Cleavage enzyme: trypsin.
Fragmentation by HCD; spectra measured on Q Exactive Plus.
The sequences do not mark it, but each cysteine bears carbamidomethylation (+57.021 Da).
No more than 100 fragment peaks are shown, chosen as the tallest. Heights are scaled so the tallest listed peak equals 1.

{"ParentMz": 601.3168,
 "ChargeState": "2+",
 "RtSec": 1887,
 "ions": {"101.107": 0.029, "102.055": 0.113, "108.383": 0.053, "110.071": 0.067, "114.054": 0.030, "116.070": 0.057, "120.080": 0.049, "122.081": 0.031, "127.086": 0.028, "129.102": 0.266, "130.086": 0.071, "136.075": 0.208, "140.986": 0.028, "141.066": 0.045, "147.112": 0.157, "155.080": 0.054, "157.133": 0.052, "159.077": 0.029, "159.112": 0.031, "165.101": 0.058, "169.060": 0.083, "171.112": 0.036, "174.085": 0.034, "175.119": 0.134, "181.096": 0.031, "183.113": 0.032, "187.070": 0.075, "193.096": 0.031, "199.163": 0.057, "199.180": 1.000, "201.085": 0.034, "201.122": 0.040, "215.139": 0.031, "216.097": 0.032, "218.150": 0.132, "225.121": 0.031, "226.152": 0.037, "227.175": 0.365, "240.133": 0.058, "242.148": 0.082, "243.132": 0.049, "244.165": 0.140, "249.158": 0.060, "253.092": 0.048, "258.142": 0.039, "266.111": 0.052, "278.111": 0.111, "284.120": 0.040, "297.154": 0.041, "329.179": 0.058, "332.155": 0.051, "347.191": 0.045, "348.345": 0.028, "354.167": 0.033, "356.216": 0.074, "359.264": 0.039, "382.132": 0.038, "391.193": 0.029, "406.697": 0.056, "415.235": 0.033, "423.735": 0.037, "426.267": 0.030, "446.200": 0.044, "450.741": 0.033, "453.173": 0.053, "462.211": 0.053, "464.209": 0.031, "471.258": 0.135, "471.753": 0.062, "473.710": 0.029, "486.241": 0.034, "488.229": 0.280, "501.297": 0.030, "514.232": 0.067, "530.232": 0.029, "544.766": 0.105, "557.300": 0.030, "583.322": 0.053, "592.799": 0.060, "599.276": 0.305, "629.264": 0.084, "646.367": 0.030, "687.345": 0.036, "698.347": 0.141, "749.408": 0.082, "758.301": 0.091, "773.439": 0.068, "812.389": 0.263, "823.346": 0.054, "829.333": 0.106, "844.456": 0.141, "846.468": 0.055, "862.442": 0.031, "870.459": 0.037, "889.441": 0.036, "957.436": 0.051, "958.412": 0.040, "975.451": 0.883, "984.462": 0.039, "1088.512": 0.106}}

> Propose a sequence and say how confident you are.
IIYNVHDEAK 0.99

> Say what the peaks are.
- Imm-K, 101.107
- Imm-E, 102.055
- Imm-H, 110.071
- y1-H2O, 129.102
- y1-NH3, 130.086
- Imm-Y, 136.075
- y1, 147.112
- a2, 199.180
- EA internal, 201.085
- y2-NH3, 201.122
- y2, 218.150
- b2, 227.175
- HD internal, 253.092
- YN internal, 278.111
- y3-H2O, 329.179
- y3, 347.191
- HDE internal, 382.132
- y7++, 406.697
- HDEA internal, 453.173
- y8++, 488.229
- y9++, 544.766
- precursor-NH3++, 592.799
- y5, 599.276
- y6, 698.347
- y7, 812.389
- y8-H2O, 957.436
- y8, 975.451

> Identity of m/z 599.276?
m/z 599.276 is labelled y5, which refers to the last 5 residues (HDEAK), charge 1+.

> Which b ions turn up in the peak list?
b2.

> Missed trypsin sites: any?
None were missed.